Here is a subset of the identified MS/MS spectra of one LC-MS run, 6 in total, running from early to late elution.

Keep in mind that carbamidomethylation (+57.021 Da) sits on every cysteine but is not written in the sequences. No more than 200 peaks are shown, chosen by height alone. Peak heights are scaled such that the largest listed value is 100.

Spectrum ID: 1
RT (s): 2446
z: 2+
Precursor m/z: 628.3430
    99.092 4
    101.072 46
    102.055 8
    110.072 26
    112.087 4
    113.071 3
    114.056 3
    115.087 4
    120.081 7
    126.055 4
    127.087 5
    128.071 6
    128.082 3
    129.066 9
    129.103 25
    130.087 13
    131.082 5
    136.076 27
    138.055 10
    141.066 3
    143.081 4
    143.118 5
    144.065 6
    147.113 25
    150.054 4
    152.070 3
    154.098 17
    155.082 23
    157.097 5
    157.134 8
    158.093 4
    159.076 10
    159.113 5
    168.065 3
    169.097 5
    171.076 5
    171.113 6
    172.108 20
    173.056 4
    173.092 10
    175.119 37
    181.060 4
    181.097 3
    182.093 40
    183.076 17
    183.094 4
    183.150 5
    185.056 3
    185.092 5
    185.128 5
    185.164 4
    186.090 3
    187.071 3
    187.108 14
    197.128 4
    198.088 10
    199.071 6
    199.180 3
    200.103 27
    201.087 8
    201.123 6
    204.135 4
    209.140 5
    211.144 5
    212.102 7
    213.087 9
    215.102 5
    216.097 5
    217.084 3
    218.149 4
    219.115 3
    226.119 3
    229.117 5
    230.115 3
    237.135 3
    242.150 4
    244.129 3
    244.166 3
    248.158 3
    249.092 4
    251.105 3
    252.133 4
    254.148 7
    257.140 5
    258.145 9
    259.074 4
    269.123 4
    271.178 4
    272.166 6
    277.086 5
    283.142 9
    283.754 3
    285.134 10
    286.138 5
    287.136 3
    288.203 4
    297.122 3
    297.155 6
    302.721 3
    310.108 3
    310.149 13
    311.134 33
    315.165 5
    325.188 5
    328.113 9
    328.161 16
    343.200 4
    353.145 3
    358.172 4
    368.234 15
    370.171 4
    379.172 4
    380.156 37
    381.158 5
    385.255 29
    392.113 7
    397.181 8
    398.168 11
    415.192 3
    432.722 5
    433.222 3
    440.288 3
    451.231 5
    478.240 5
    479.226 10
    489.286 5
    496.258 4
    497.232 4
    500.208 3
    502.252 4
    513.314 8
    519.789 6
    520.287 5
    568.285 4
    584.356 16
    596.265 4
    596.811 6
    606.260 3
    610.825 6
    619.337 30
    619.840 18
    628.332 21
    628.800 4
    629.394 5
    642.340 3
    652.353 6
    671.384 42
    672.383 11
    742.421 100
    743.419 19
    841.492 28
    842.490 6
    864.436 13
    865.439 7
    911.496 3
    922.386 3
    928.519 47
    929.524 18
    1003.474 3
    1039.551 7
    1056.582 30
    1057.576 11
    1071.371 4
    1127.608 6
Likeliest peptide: QAQSVASAQPIR (high)
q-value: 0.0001
Source protein: MARVEL domain-containing protein (C39H7.4, Q18550)
Stretches of unproven order: none
Fragment assignments: y1+ +R 175.119, y2+ +I 288.203, y3+ +P 385.255, y4+ +Q 513.314, y5+ +A 584.356, y6+ +S 671.384, y7+ +A 742.421, y8+ +V 841.492, y9+ +S 928.519, y10+ +Q 1056.582, y11+ +A 1127.608, b2+ +QA 200.103, b3+ +Q 328.161, b4+ +S 415.192, y1-NH3+ 158.093, y2-NH3+ 271.178, y9-NH3+ 911.496, y10-NH3+ 1039.551, y10-H2O++ 519.789, b2-H2O+ 182.093, b2-NH3+ 183.076, b3-H2O+ 310.149, b3-NH3+ 311.134, b4-H2O+ 397.181, b4-NH3+ 398.168, b5-NH3+ 497.232, a1+ 101.072, a2+ 172.108, precursor-H2O++ 619.337, internal AS-CO 131.082, internal AS-H2O 141.066, internal VA-CO 143.118, internal AS 159.076, internal SV-CO 159.113, internal SV-H2O 169.097, internal VA 171.113, internal PI-CO 183.150, internal SV 187.108, internal QS-H2O 198.088, internal PI 211.144, internal ASA-H2O 212.102, internal QS 216.097, internal QP 226.119, internal ASA 230.115, internal SVA 258.145, internal AQS-H2O 269.123, internal AQS 287.136, internal AQP 297.155, internal QSV 315.165, internal ASAQ 358.172, imm. R-NH3 112.087, b2-H2O+ isotope 183.094, y10-H2O++ isotope 520.287, precursor-H2O++ isotope 619.840, y6+ isotope 672.383, y7+ isotope 743.419, y8+ isotope 842.490, y9+ isotope 929.524, y10+ isotope 1057.576

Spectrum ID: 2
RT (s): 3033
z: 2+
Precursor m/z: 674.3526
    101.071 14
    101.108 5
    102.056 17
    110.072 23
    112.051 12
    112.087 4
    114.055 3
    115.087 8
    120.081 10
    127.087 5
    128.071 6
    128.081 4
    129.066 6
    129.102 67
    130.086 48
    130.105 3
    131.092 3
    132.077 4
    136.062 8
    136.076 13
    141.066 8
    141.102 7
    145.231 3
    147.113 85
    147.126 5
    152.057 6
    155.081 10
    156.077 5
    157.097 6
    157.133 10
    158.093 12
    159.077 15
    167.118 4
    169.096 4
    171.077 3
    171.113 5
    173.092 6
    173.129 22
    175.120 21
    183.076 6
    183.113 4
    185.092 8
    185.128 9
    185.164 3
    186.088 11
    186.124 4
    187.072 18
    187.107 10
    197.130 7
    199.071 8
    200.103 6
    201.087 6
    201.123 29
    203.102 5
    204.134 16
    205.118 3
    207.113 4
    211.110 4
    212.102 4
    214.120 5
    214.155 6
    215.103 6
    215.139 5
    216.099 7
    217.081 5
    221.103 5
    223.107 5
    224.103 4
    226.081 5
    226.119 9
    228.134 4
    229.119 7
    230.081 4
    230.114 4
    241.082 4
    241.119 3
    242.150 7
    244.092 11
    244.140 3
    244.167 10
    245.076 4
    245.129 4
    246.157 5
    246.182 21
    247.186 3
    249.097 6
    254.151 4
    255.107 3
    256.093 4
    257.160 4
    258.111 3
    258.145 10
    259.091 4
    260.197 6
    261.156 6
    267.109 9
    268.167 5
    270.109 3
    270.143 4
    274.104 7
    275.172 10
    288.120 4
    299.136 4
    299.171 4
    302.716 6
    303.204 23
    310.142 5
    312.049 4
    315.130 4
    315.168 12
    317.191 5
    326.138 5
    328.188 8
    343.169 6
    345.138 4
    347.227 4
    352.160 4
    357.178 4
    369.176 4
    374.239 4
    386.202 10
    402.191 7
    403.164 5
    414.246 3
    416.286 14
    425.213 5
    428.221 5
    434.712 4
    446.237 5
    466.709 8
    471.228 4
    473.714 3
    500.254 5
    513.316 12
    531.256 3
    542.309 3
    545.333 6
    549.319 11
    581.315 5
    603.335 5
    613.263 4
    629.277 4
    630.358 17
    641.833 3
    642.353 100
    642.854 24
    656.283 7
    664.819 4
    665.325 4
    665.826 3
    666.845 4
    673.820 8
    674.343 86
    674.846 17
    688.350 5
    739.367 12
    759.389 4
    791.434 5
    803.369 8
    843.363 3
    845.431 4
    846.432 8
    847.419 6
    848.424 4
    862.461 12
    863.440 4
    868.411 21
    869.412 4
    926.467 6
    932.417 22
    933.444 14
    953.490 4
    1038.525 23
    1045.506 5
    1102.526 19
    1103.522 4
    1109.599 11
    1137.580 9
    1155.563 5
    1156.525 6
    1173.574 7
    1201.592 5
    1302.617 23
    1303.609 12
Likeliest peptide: ADRVVM[Oxidation]DEIGVK (high)
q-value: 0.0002
Source protein: Signal peptidase complex subunit 3 (spcs-3, P34525)
Stretches of unproven order: A1-D2, V4-M6
Fragment assignments: y1+ +K 147.113, y2+ +V 246.182, y3+ +G 303.204, y4+ +I 416.286, y5+ +E 545.333, y10++ 581.315, b2+ +AD 187.072, b3+ +R 343.169, b6+ +VVM[Oxidation] 688.350, b7+ +D 803.369, b7++ 402.191, b8+ +E 932.417, b8++ 466.709, b9+ +I 1045.506, b10+ +G 1102.526, b11+ +V 1201.592, y1-H2O+ 129.102, y1-NH3+ 130.086, y6-H2O+ 642.353, y10-CH4SO++ 549.319, b4-NH3+ 425.213, b10-CH4SO+ 1038.525, a2+ 159.077, imm. K 101.108, imm. E 102.056, imm. R-NH3 112.087, y1-H2O+ isotope 130.105, y1-NH3+ isotope 131.092, y2+ isotope 247.186, b10+ isotope 1103.522
Looks chimeric with: SLNAVATNTTVQK (2+), giving b2+ 201.123, y2+ 275.172, b3+ 315.168, y3+ 374.239, b4+ 386.202, y8+ 862.461

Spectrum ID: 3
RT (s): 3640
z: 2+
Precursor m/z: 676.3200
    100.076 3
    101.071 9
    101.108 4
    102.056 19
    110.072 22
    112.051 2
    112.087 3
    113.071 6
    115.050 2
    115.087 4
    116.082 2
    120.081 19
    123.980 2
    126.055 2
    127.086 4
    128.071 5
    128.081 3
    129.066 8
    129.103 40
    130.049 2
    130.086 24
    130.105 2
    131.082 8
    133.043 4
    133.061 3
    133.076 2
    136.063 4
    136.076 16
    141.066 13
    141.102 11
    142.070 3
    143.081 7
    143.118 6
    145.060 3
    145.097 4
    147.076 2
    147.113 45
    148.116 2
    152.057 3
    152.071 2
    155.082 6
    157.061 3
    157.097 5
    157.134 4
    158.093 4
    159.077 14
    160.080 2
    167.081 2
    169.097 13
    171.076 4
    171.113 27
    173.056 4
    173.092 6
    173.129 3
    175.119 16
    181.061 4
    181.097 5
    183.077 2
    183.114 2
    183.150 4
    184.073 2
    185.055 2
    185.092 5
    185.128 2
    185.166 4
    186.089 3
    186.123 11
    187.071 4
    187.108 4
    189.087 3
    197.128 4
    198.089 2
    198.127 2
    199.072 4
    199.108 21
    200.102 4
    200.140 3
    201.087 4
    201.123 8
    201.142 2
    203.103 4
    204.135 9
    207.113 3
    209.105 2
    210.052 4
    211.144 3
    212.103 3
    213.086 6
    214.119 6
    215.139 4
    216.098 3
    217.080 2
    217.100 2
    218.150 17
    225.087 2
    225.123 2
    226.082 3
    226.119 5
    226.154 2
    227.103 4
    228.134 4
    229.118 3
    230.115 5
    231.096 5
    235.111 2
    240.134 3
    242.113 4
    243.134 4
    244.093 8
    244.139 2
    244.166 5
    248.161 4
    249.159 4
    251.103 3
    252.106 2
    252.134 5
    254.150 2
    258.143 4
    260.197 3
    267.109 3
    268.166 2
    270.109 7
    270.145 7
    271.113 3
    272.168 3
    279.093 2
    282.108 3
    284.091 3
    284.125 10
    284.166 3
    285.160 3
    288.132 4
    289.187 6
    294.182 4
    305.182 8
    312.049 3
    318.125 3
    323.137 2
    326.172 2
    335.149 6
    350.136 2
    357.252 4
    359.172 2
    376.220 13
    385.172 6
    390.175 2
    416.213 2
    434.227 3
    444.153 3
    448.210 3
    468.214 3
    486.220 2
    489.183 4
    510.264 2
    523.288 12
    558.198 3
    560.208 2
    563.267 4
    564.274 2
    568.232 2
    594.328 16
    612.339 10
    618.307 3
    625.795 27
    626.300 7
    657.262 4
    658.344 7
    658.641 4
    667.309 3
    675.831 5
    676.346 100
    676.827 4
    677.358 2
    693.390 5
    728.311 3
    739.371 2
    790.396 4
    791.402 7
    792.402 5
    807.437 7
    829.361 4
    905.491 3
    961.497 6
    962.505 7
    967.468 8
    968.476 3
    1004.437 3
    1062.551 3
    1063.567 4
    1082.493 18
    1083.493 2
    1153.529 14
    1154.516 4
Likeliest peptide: TPADCNVAFSAAK (high)
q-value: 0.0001
Source protein: UPF0375 protein Y45F10C.4 (Y45F10C.4, O45944)
Stretches of unproven order: none
Fragment assignments: y1+ +K 147.113, y2+ +A 218.150, y3+ +A 289.187, y4+ +S 376.220, y5+ +F 523.288, y6+ +A 594.328, y7+ +V 693.390, y8+ +N 807.437, y9+ +C 967.468, y10+ +D 1082.493, y11+ +A 1153.529, y12++ +P 625.795, b2+ +TP 199.108, b3+ +A 270.145, b4+ +D 385.172, y1-H2O+ 129.103, y1-NH3+ 130.086, y2-H2O+ 200.140, y2-NH3+ 201.123, b2-H2O+ 181.097, b3-H2O+ 252.134, a2+ 171.113, precursor-H2O++ 667.309, internal SAA-H2O 212.103, internal SAA 230.115, internal PAD 284.125, internal PADC 444.153, internal PADCN 558.198, internal PADCNV 657.262, imm. K 101.108, imm. F 120.081, imm. C(cam) 133.043, y1-H2O+ isotope 130.105, y1+ isotope 148.116, y12++ isotope 626.300, y9+ isotope 968.476, y10+ isotope 1083.493

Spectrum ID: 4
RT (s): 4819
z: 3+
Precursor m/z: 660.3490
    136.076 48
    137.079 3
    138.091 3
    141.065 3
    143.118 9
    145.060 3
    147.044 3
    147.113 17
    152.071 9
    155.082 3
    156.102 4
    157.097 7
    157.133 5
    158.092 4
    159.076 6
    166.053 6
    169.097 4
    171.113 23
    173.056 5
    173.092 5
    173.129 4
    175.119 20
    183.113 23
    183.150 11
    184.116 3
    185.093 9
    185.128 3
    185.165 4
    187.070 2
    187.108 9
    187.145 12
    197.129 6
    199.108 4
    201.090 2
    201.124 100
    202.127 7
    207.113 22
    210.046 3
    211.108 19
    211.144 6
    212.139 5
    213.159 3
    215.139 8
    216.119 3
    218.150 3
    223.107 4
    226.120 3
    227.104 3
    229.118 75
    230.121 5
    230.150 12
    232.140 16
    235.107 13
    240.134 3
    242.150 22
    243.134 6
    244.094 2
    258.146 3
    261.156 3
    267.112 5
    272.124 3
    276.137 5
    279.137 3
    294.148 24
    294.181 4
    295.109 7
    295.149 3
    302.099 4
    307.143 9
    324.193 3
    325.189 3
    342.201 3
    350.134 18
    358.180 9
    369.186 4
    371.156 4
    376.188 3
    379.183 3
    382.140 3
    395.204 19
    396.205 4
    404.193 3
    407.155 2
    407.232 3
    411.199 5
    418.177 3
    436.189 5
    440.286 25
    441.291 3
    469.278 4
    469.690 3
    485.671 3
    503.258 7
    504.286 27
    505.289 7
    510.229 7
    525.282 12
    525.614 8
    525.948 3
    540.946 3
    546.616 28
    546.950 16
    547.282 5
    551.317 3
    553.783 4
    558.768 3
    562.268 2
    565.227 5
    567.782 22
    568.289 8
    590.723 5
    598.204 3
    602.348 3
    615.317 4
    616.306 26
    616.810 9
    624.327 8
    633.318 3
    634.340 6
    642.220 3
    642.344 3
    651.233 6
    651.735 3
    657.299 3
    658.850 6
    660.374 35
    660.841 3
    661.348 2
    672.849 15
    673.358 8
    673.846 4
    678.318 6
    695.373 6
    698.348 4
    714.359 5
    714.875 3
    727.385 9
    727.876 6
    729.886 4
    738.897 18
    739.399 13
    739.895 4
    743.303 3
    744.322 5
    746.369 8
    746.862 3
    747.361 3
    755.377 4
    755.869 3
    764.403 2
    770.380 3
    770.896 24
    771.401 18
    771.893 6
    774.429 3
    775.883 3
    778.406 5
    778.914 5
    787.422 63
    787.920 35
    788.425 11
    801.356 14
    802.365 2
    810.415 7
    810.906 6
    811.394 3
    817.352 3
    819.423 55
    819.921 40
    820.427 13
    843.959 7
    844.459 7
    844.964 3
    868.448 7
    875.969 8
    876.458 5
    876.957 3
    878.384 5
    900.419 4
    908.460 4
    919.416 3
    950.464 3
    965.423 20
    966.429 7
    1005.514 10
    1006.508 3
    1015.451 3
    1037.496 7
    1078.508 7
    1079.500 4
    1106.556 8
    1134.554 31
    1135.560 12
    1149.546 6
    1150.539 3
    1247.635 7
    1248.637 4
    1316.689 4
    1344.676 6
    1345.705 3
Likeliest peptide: EVLPSGELRVEHEPIM[Oxidation]K (high)
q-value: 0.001
Source protein: Mitochondrial import inner membrane translocase subunit Tim21 (CELE_F32A11.1, O62198)
Stretches of unproven order: E1-V2, G6-E7, L8-E11, H12-E13
Fragment assignments: y1+ +K 147.113, y2+ +M[Oxidation] 294.148, y3+ +I 407.232, y4+ +P 504.286, y6+ +HE 770.380, y10++ 634.340, y12++ +GE 727.385, y13++ +S 770.896, y14++ +P 819.423, y14+++ 546.616, y15++ +L 875.969, b2+ +EV 229.118, b3+ +L 342.201, y2-CH4SO+ 230.150, y2-H2O+ 276.137, y4-CH4SO+ 440.286, y5-H2O+ 615.317, y5-NH3+ 616.306, y10-CH4SO++ 602.348, y13-CH4SO++ 738.897, y14-CH4SO++ 787.422, y14-H2O++ 810.415, y14-NH3++ 810.906, y15-CH4SO++ 843.959, b2-H2O+ 211.108, b3-H2O+ 324.193, b16-NH3++ 908.460, a2+ 201.124, internal PIM[Oxidation] 358.180, internal PSGE 371.156, a2+ isotope 202.127, b2+ isotope 230.121, y2+ isotope 295.149, y4-CH4SO+ isotope 441.291, y4+ isotope 505.289, y14+++ isotope 546.950, y14+++ 2nd isotope 547.282, y13-CH4SO++ isotope 739.399, y13-CH4SO++ 2nd isotope 739.895, y13++ isotope 771.401, y14-CH4SO++ isotope 787.920, y14-CH4SO++ 2nd isotope 788.425, y14++ isotope 819.921, y14++ 2nd isotope 820.427, y15-CH4SO++ isotope 844.459, y15-CH4SO++ 2nd isotope 844.964
Looks chimeric with: VAALSAELEECK (2+), giving b2+ 171.113, b3+ 242.150, y2+ 307.143, y3+ 436.189, y4+ 565.227, b7+ 642.344, y5+ 678.318, y8+ 965.423, y9+ 1078.508, y10+ 1149.546

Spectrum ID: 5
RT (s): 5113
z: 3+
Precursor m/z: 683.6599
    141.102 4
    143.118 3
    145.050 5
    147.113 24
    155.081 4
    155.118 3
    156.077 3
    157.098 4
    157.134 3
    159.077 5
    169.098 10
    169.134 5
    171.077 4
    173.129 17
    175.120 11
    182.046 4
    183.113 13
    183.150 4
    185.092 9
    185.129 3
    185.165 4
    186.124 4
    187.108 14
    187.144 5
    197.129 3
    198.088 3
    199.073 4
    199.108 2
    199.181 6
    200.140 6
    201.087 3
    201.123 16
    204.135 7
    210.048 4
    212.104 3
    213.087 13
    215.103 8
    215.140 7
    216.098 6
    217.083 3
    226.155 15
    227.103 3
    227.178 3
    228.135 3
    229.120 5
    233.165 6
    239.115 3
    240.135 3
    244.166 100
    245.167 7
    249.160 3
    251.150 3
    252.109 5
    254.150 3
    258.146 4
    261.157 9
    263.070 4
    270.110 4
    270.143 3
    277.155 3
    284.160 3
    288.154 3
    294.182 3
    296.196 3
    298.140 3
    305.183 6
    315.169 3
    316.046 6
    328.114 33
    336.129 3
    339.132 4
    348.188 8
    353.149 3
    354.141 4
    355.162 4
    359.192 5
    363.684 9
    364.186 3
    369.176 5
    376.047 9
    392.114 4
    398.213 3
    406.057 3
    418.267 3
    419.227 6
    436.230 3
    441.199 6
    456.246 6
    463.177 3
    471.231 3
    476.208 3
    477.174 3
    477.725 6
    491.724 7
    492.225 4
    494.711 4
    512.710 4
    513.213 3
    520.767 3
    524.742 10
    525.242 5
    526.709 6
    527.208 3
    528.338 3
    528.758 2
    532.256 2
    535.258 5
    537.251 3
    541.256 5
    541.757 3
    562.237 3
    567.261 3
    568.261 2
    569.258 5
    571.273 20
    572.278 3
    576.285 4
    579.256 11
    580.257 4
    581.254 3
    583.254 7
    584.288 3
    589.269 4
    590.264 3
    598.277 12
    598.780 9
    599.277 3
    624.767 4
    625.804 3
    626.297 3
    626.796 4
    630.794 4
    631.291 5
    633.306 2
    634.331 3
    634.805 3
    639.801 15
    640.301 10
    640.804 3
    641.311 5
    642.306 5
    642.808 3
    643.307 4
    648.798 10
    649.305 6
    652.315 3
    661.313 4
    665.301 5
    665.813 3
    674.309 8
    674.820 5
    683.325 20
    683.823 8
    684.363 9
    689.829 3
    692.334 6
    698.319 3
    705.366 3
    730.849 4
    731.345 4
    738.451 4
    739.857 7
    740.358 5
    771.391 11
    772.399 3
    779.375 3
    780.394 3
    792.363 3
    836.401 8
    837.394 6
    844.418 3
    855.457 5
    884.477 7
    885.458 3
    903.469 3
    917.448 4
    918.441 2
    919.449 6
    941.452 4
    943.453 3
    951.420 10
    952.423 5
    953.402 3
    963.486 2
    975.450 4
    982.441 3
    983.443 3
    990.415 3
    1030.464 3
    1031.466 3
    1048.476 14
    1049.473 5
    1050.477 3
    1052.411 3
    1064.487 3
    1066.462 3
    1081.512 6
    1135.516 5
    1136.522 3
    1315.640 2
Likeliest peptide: VDM[Oxidation]EDAHTHLLSLPDDPK (high)
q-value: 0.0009
Source protein: Probable protein phosphatase 2C T23F11.1 (ppm-2, P49596)
Stretches of unproven order: E4-H9, S12-L13, P14-D15
Fragment assignments: y1+ +K 147.113, y2+ +P 244.166, y3+ +D 359.192, y5+ +PD 571.273, y7+ +SL 771.391, y8+ +L 884.477, y15++ 844.418, y17++ +DM[Oxidation] 975.450, b2+ +VD 215.103, b9+ 1052.411, b9++ 526.709, b10++ +L 583.254, b11++ +L 639.801, b13++ +SL 739.857, y2-H2O+ 226.155, y17-CH4SO++ 943.453, b3-CH4SO+ 298.140, b11-H2O++ 630.794, b12-H2O++ 674.309, b13-H2O++ 730.849, b14-H2O++ 779.375, a2+ 187.108, internal PDD 328.114, internal DM[Oxidation]E 392.114, internal LPDD 441.199, y2+ isotope 245.167, b9++ isotope 527.208, y5+ isotope 572.278, b11-H2O++ isotope 631.291, b11++ isotope 640.301, b11++ 2nd isotope 640.804, b11++ 3rd isotope 641.311, b13-H2O++ isotope 731.345, b13++ isotope 740.358, y7+ isotope 772.399

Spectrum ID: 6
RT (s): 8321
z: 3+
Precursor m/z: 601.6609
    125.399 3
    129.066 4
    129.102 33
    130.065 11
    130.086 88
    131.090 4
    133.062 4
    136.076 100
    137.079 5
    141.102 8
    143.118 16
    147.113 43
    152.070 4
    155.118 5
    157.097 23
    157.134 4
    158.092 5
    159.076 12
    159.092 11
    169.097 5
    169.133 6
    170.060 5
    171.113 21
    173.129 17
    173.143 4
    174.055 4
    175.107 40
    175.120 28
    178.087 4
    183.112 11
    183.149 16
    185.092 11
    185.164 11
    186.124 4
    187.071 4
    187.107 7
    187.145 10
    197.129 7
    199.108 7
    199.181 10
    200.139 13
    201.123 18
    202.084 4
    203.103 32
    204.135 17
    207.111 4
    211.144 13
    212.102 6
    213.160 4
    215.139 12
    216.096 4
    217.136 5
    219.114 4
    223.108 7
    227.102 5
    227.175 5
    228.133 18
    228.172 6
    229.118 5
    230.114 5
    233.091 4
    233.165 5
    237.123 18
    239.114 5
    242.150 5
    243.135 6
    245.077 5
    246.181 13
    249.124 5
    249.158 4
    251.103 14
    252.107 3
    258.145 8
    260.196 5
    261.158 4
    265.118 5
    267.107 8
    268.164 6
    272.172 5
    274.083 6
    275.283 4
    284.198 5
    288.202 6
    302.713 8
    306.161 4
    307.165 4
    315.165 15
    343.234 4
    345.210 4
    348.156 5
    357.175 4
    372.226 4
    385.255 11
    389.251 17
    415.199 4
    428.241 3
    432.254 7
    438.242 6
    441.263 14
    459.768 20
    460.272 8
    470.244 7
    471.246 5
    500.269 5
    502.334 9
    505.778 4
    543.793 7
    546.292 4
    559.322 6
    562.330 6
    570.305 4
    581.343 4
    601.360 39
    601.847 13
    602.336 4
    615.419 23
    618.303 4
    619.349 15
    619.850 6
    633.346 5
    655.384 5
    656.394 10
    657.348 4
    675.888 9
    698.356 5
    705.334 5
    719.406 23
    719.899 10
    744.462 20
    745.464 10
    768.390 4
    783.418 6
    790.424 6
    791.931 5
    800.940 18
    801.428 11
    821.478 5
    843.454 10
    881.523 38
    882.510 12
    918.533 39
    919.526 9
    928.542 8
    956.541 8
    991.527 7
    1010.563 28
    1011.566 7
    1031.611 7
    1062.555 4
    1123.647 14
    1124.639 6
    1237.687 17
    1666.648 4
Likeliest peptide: TTYSLNLEHELITLR (high)
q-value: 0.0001
Source protein: Allophagy receptor allo-1 (allo-1, Q9U389)
Stretches of unproven order: none
Fragment assignments: y1+ +R 175.120, y2+ +L 288.202, y3+ +T 389.251, y4+ +I 502.334, y5+ +L 615.419, y6+ +E 744.462, y7+ +H 881.523, y7++ 441.263, y8+ +E 1010.563, y8++ 505.778, y9+ +L 1123.647, y9++ 562.330, y10+ +N 1237.687, y10++ 619.349, y11++ +L 675.888, y12++ +S 719.406, y13++ +Y 800.940, b2+ +TT 203.103, y1-NH3+ 158.092, y3-NH3+ 372.226, y3-H2O++ 186.124, y7-H2O++ 432.254, y13-H2O++ 791.931, b2-H2O+ 185.092, b3-H2O+ 348.156, a2+ 175.107, internal SLN 315.165, internal NLE 357.175, imm. Y 136.076, imm. Y isotope 137.079, y10++ isotope 619.850, y6+ isotope 745.464, y8+ isotope 1011.566

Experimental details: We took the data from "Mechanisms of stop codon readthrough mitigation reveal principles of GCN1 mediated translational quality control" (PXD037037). Species in the dataset: Caenorhabditis elegans and Homo sapiens. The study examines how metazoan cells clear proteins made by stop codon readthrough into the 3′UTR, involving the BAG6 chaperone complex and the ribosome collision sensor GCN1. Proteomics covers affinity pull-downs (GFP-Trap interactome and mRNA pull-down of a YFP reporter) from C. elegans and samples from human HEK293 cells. Protease: trypsin. MS2 spectra: HCD, acquired on Q Exactive HF.